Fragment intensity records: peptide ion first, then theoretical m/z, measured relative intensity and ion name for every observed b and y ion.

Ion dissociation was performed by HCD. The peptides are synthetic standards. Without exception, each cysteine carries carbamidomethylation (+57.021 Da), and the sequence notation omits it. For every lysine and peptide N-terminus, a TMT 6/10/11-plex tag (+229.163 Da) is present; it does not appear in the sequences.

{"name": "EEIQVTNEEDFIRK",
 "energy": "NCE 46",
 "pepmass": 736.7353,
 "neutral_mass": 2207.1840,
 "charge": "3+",
 "peaks": [
  {"x": 1380.732, "relInt": 2, "ann": "y9"},
  {"x": 1279.684, "relInt": 1, "ann": "y8"},
  {"x": 1165.641, "relInt": 1, "ann": "y7"},
  {"x": 1043.557, "relInt": 1, "ann": "b7"},
  {"x": 1036.599, "relInt": 2, "ann": "y6"},
  {"x": 929.514, "relInt": 2, "ann": "b6"},
  {"x": 907.556, "relInt": 2, "ann": "y5"},
  {"x": 828.466, "relInt": 9, "ann": "b5"},
  {"x": 792.529, "relInt": 11, "ann": "y4"},
  {"x": 729.398, "relInt": 43, "ann": "b4"},
  {"x": 690.870, "relInt": 2, "ann": "y9 2+"},
  {"x": 645.461, "relInt": 1, "ann": "y3"},
  {"x": 601.339, "relInt": 43, "ann": "b3"},
  {"x": 583.324, "relInt": 2, "ann": "y7 2+"},
  {"x": 532.377, "relInt": 4, "ann": "y2"},
  {"x": 518.803, "relInt": 3, "ann": "y6 2+"},
  {"x": 488.255, "relInt": 100, "ann": "b2"},
  {"x": 454.282, "relInt": 5, "ann": "y5 2+"},
  {"x": 396.768, "relInt": 30, "ann": "y4 2+"},
  {"x": 376.276, "relInt": 53, "ann": "y1"},
  {"x": 359.213, "relInt": 53, "ann": "b1"},
  {"x": 323.234, "relInt": 2, "ann": "y3 2+"},
  {"x": 266.692, "relInt": 2, "ann": "y2 2+"}
]}

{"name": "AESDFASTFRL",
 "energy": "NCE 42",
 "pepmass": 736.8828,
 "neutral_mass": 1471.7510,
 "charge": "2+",
 "peaks": [
  {"x": 1172.558, "relInt": 5, "ann": "y10"},
  {"x": 1043.516, "relInt": 8, "ann": "y9"},
  {"x": 1038.494, "relInt": 4, "ann": "b8"},
  {"x": 956.484, "relInt": 3, "ann": "y8"},
  {"x": 937.446, "relInt": 11, "ann": "b7"},
  {"x": 850.414, "relInt": 21, "ann": "b6"},
  {"x": 841.457, "relInt": 34, "ann": "y7"},
  {"x": 779.377, "relInt": 36, "ann": "b5"},
  {"x": 694.388, "relInt": 5, "ann": "y6"},
  {"x": 671.335, "relInt": 6, "ann": "b10 2+"},
  {"x": 632.309, "relInt": 100, "ann": "b4"},
  {"x": 623.351, "relInt": 4, "ann": "y5"},
  {"x": 536.319, "relInt": 3, "ann": "y4"},
  {"x": 517.282, "relInt": 8, "ann": "b3"},
  {"x": 435.271, "relInt": 7, "ann": "y3"},
  {"x": 430.250, "relInt": 28, "ann": "b2"},
  {"x": 301.207, "relInt": 32, "ann": "b1"},
  {"x": 288.203, "relInt": 8, "ann": "y2"},
  {"x": 132.102, "relInt": 1, "ann": "y1"}
]}

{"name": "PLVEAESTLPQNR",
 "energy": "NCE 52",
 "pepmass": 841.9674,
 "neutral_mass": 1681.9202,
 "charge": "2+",
 "peaks": [
  {"x": 955.530, "relInt": 3, "ann": "b7"},
  {"x": 868.498, "relInt": 11, "ann": "b6"},
  {"x": 815.437, "relInt": 2, "ann": "y7"},
  {"x": 739.455, "relInt": 19, "ann": "b5"},
  {"x": 668.418, "relInt": 55, "ann": "b4"},
  {"x": 627.357, "relInt": 6, "ann": "y5"},
  {"x": 539.375, "relInt": 48, "ann": "b3"},
  {"x": 514.273, "relInt": 26, "ann": "y4"},
  {"x": 440.307, "relInt": 100, "ann": "b2"},
  {"x": 417.220, "relInt": 7, "ann": "y3"},
  {"x": 327.223, "relInt": 15, "ann": "b1"},
  {"x": 289.162, "relInt": 16, "ann": "y2"},
  {"x": 175.119, "relInt": 64, "ann": "y1"}
]}

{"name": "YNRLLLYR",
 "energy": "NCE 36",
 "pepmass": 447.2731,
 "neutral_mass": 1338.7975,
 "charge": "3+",
 "peaks": [
  {"x": 1002.630, "relInt": 5, "ann": "b6"},
  {"x": 889.546, "relInt": 8, "ann": "b5"},
  {"x": 776.462, "relInt": 2, "ann": "b4"},
  {"x": 677.434, "relInt": 53, "ann": "y5"},
  {"x": 583.350, "relInt": 28, "ann": "b7 2+"},
  {"x": 564.350, "relInt": 86, "ann": "y4"},
  {"x": 507.276, "relInt": 29, "ann": "b2"},
  {"x": 501.819, "relInt": 53, "ann": "b6 2+"},
  {"x": 474.293, "relInt": 13, "ann": "y7 2+"},
  {"x": 451.266, "relInt": 78, "ann": "y3"},
  {"x": 445.276, "relInt": 59, "ann": "b5 2+"},
  {"x": 417.271, "relInt": 5, "ann": "y6 2+"},
  {"x": 393.234, "relInt": 48, "ann": "b1"},
  {"x": 388.734, "relInt": 18, "ann": "b4 2+"},
  {"x": 338.182, "relInt": 35, "ann": "y2"},
  {"x": 332.192, "relInt": 51, "ann": "b3 2+"},
  {"x": 226.137, "relInt": 2, "ann": "y3 2+"},
  {"x": 175.119, "relInt": 100, "ann": "y1"}
]}